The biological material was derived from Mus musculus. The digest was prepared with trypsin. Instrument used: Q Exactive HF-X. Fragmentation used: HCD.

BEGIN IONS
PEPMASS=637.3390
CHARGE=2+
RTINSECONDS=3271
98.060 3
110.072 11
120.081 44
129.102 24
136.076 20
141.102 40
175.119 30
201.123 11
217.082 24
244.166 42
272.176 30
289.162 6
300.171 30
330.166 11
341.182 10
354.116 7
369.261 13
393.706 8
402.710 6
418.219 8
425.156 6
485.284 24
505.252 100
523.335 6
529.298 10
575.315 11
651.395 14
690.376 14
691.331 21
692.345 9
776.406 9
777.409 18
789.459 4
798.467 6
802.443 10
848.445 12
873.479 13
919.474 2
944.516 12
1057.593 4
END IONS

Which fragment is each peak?
y_1 (175.119), b_2 (217.082), y_8 (873.479), y_9 (944.516), y_5 (575.315), b_3 (330.166), y_7 (802.443), y_10 (1057.593)

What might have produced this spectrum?
* SELAANLGLTER (99%)

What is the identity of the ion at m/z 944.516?
The m/z 944.516 peak is y_9, meaning the last 9 residues (AANLGLTER), charge 1+.

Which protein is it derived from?
Homeobox protein CDX-1 (Cdx1, P18111), residues 185 to 196.

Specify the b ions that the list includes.
b2 and b3.

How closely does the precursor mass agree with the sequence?
Compared with the calculated m/z (637.3410), the error amounts to -3.1 ppm.